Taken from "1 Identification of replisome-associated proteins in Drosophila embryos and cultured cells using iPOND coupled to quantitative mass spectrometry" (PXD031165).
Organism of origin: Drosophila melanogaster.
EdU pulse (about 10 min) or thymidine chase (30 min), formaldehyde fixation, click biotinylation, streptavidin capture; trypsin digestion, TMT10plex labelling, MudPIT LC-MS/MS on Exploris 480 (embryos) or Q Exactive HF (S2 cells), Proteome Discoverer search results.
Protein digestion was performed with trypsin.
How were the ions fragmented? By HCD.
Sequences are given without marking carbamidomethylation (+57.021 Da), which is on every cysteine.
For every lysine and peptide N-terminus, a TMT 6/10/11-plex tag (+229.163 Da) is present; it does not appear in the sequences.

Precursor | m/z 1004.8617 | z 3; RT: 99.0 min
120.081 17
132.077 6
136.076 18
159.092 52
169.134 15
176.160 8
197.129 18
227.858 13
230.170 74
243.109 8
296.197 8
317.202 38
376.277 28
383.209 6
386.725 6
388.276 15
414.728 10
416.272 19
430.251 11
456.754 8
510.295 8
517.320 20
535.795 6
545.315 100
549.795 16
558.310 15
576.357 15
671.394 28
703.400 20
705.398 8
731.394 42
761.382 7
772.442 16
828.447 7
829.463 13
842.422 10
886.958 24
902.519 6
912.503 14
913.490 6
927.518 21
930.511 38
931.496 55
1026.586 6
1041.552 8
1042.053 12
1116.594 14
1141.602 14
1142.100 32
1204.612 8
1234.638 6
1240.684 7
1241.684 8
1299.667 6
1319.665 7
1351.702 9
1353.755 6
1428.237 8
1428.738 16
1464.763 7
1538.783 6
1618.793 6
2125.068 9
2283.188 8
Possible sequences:
1) SVEWPVVVDLFFYRDPEEAEK, confident, 99%
Modified residues: only the fixed ones
Calculated mass: 3011.5686 Da
Precursor error: -1.8 ppm
Backbone bonds with an ion: 13 of 20
Matched peaks:
120.081: Imm-F
136.076: Imm-Y
159.092: Imm-W
169.134: internal PV-CO
197.129: internal PV
230.170: intact tag
296.197: internal PVV
317.202: b1
376.277: y1
383.209: internal WPV
388.276: a2
416.272: b2
510.295: internal PVVVD
517.320: a3
545.315: b3
576.357: y3
703.400: a4
705.398: y4
731.394: b4
828.447: b5
886.958: y12(2+)
913.490: y6-H2O
927.518: b6
931.496: y6
1026.586: b7
1041.552: b15(2+)
1042.053: b15(2+)+i
1141.602: y17(2+)
1142.100: y17(2+)+i
1234.638: y18(2+)
1240.684: b9
1241.684: b9+i
1353.755: b10